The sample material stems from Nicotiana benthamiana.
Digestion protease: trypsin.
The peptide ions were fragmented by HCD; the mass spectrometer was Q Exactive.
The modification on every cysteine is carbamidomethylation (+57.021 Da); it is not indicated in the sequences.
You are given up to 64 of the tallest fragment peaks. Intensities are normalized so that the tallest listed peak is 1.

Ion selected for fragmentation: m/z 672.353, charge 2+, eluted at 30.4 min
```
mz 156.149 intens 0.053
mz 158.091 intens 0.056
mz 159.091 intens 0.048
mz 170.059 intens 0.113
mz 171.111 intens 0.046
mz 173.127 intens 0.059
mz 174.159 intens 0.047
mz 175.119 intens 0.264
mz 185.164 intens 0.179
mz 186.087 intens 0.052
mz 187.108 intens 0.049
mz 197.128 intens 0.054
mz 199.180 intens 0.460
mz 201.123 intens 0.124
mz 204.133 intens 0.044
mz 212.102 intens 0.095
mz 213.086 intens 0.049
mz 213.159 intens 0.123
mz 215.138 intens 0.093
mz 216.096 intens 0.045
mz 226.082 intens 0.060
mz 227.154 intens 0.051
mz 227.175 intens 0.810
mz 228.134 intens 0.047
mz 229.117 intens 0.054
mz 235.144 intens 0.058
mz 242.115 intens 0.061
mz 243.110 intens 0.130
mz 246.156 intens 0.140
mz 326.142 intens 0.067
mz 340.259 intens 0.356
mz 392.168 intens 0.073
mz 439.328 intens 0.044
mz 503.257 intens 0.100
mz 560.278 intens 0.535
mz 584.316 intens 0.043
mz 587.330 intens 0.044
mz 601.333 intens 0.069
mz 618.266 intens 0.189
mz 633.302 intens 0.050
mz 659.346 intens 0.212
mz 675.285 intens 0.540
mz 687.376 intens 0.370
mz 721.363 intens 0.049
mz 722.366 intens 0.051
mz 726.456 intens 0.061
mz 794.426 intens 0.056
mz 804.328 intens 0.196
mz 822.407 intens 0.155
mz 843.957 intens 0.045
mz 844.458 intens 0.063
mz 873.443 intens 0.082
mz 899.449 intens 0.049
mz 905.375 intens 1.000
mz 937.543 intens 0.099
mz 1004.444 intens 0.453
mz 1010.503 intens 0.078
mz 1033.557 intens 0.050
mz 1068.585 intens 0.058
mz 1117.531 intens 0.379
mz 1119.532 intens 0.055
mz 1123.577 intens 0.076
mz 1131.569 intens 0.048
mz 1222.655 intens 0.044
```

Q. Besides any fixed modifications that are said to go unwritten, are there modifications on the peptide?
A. No reportable modification.

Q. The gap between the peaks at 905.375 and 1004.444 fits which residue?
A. With a residue mass of 99.068, valine (V) matches the gap of 99.069.

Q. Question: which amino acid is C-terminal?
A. Arginine, written R.

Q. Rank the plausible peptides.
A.
- LLLVTEGPEGCR	secure, 99%

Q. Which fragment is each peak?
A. 175.119 = y1, 392.168 = y3, 618.266 = y5, 675.285 = y6, 804.328 = y7, 905.375 = y8, 1004.444 = y9, 1117.531 = y10, 227.175 = b2, 340.259 = b3, 439.328 = b4, 158.091 = y1-NH3, 199.180 = a2, 173.127 = internal-VT-CO, 185.164 = internal-LV-CO, 201.123 = internal-VT, 213.159 = internal-LV

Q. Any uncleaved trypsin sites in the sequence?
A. Count: 0.

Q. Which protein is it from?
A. fructokinase (LOC104222237, A0A1U7WAR5, Nicotiana sylvestris), residues 290 to 301; number of other genes with the same peptide: 1.

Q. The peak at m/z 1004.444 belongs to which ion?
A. Identity of m/z 1004.444: y9 - the last 9 residues (VTEGPEGCR), charge 1+.

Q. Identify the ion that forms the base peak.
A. The peak at m/z 905.375 is assigned to y8, which represents the last 8 residues (TEGPEGCR), charge 1+.